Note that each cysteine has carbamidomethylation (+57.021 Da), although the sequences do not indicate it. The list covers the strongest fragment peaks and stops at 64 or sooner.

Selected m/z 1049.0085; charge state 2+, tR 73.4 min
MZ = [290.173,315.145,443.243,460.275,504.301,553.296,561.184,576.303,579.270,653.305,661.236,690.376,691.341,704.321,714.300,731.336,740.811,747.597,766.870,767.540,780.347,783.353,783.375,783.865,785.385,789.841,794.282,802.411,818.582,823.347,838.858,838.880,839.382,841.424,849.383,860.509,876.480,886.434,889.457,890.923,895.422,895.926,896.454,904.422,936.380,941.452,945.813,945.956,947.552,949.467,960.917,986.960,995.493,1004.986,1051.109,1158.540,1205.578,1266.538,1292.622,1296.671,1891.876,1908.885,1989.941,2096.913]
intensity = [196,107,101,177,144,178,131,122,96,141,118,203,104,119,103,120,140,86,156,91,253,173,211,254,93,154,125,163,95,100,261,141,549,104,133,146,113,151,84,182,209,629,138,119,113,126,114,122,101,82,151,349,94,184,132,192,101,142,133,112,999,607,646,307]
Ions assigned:
* 290.173 = y3
* 504.301 = y5
* 690.376 = y6
* 443.243 = b4
* 1205.578 = b10
* 1292.622 = b11
* 704.321 = b12++
* 904.422 = b15++
* 1908.885 = b16
* 553.296 = b5-H2O
* 838.880 = b14-H2O++
* 839.382 = b14-NH3++
* 895.422 = b15-H2O++
* 895.926 = b15-NH3++
* 1891.876 = b16-NH3
* 945.956 = b16-H2O++
* 1989.941 = b17-H2O
* 995.493 = b17-H2O++
Rank 1: LTDIQYGREESDWTITVA
Match confidence: strong
Other contenders: none in contention
Mods: none; Molecular formula: C92H141N23O33; Mass error: -1.8 ppm; Cleavages seen: 7 of 17; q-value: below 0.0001; Order not fixed by the main ion series: L1-I4, Q5-E10, T14-I15, V17-A18

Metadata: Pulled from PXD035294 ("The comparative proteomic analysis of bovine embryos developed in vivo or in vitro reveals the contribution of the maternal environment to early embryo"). Species: Bos taurus. Digestion: trypsin. Instrument: timsTOF.